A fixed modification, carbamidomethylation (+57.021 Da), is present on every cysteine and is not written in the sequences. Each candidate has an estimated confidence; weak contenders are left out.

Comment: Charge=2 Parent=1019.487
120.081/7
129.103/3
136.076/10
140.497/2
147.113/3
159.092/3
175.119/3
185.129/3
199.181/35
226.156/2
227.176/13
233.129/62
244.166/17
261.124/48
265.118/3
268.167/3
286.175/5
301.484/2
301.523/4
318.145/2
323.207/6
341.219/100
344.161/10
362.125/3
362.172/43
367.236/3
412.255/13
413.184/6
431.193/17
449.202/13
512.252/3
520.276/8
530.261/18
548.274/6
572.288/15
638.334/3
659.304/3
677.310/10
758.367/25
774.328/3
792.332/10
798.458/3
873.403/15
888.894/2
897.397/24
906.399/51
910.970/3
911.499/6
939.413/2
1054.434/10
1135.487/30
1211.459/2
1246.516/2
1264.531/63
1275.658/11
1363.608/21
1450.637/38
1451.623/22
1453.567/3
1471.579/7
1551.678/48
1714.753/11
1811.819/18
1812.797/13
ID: LIPYTSVEDFDWCAPPK
Match probability: 0.99
Chemical formula: C95H136N20O28S
Theoretical neutral mass: 2036.9554 Da
Intensity explained: 81%
Bonds covered: 14 of 16
Residues whose order the peaks leave open: D9-F10
Interpreted peaks:
147.11 → y1
244.17 → y2
341.22 → y3
412.26 → y4
572.29 → y5
758.37 → y6
873.40 → y7
1135.49 → y9
1264.53 → y10
1363.61 → y11
1450.64 → y12
1551.68 → y13
1714.75 → y14
1811.82 → y15
906.40 → y15++
227.18 → b2
129.10 → y1-H2O
226.16 → y2-H2O
323.21 → y3-H2O
1246.52 → y10-H2O
897.40 → y15-H2O++
199.18 → a2
233.13 → internal PY-CO
261.12 → internal PY
265.12 → internal YT
344.16 → internal PYT-H2O
362.17 → internal PYT
449.20 → internal PYTS
548.27 → internal PYTSV
677.31 → internal PYTSVE
120.08 → F immonium
136.08 → Y immonium
159.09 → W immonium

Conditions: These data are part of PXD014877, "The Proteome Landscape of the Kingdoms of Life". Experimental condition: organism: Gallus gallus; fraction: high-pH fraction 7. enzyme=trypsin. Instrument used: Q Exactive. Fragmentation used: HCD.